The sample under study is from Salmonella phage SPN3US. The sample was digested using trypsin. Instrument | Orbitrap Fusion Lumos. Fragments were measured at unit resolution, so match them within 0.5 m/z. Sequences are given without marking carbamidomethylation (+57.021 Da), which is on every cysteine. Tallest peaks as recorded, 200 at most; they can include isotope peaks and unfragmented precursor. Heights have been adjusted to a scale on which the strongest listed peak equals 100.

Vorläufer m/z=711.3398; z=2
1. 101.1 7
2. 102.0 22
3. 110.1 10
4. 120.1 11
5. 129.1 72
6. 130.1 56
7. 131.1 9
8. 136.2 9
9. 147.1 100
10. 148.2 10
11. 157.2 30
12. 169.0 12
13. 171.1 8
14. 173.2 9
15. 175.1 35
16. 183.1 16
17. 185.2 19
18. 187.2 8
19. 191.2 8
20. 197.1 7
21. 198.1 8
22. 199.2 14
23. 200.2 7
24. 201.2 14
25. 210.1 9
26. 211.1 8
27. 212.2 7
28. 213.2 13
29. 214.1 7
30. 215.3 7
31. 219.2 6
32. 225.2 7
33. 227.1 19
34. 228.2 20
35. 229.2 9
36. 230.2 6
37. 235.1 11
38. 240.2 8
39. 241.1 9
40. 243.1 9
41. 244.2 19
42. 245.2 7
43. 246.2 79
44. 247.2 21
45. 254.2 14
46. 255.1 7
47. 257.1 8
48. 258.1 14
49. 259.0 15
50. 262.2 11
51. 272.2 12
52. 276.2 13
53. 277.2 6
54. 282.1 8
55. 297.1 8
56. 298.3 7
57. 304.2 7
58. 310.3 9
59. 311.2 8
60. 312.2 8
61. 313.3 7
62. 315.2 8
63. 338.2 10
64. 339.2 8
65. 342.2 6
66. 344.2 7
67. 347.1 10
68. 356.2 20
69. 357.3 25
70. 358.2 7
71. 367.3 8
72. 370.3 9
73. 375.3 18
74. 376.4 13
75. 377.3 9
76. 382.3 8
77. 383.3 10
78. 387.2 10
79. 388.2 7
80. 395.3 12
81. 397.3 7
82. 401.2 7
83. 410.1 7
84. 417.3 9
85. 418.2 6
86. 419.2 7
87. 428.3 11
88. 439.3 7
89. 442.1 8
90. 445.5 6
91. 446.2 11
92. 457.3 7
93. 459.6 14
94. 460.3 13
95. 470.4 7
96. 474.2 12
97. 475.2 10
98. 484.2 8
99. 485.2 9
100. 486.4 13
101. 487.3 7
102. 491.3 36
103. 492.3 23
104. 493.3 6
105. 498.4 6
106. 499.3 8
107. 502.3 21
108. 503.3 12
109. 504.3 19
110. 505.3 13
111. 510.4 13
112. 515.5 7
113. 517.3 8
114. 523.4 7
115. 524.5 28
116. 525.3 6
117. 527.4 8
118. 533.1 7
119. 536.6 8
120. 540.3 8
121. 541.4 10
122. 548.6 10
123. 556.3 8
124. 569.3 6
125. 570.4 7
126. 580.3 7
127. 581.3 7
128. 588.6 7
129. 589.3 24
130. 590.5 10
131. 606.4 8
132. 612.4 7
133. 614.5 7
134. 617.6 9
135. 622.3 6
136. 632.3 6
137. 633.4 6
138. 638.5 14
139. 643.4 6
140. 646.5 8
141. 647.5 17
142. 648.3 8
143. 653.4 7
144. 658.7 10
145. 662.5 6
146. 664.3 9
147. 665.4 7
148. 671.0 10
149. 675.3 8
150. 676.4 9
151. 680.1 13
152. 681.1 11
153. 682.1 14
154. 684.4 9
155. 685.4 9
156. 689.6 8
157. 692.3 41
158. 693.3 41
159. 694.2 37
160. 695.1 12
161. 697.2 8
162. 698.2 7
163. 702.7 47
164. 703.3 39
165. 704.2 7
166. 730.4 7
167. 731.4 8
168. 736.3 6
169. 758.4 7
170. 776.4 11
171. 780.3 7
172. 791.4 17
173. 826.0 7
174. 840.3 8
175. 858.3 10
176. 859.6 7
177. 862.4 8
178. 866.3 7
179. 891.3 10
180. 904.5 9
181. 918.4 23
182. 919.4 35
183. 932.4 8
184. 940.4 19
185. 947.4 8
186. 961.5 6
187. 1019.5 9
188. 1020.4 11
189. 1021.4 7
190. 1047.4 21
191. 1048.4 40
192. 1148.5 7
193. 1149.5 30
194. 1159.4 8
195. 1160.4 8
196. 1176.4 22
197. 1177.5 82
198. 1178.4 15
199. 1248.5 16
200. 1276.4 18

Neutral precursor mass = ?
1420.665 Da, obtained as 2 × (m/z − 1.00728).

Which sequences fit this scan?
RPYGW[Dioxidation]PEEEVK
Est. probability: 90%

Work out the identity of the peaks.
a1 129.1 | y1 147.1 | y2-H2O 228.2 | y2 246.2 | b2 254.2 | y3 375.3 | b3 417.3 | a4 446.2 | b4 474.2 | y4 504.3 | b5-NH3 675.3 | b5 692.3 | precursor-H2O^2 702.7 | y6 730.4 | b7 918.4 | b8 1047.4 | a9 1148.5 | b9-NH3 1159.4 | b9 1176.4 | y10-NH3 1248.5

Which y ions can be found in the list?
y1, y2, y3, y4 and y6.

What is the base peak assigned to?
At m/z 147.1: y1, corresponding to the last residue (K), charge 1+.

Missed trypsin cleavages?
None.